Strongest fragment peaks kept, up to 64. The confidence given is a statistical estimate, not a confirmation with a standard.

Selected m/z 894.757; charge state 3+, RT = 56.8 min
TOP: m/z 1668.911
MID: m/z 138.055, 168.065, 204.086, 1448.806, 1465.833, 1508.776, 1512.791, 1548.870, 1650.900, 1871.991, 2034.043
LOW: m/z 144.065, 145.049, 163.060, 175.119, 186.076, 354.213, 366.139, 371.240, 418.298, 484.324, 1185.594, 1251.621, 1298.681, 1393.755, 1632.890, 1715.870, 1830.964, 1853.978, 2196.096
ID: [TMTpro]-IYN[Glycan:HexNAc2Hex5]ASELPVR [0.90]
Mods: a TMTpro tag on the N-terminus and an N-glycan of composition HexNAc2Hex5 on N3
Monoisotopic mass: 2681.2490 Da
Explained intensity: 78%
Bonds covered: 4 of 9
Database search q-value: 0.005
Taxon: Rattus norvegicus
Interpreted peaks: HexNAc fragment oxonium (138.055) | HexNAc fragment oxonium (144.065) | HexNAc-2H2O oxonium (168.065) | y1 (175.119) | HexNAc-H2O oxonium (186.076) | HexNAc oxonium (204.086) | y3-NH3 (354.213) | HexHexNAc oxonium (366.139) | y3 (371.240) | b1 (418.298) | y4 (484.324) | Y0 (1465.833) | Y1 (1668.911) | Y2 (1871.991) | Y3 (2034.043) | Y4 (2196.096)

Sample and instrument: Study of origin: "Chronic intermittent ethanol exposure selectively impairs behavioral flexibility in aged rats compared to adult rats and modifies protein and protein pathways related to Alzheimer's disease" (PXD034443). Source organism: Rattus norvegicus. Experimental condition: material: hippocampus; time: young adult (8 weeks old at start); tmt mix: ethanol gavage and water gavage rats; fraction: 24. enzyme=trypsin. Data acquired on Q Exactive HF.